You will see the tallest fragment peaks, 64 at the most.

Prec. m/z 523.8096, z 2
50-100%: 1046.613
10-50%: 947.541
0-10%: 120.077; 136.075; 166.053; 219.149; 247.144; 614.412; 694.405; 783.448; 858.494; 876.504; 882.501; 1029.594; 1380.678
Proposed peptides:
1) FVADRLRAV	good, 90%
Calculated mass: 1045.6033 Da | Error: +1.3 ppm | Bonds covered: 3 of 8 | From protein: SAC3 domain-containing protein 1 (SAC3D1, A6NKF1) | Organism: Homo sapiens
Annotation: 1046.61 is parent, 783.45 is y7-NH3, 614.41 is y5, 219.15 is a2, 858.49 is b7, 247.14 is b2, 882.50 is y8-NH3

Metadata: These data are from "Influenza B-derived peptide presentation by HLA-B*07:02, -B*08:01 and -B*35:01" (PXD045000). The biological material was derived from Homo sapiens. Keep in mind that nobody digested this sample with a protease before measuring it. Spectra were acquired on Q Exactive.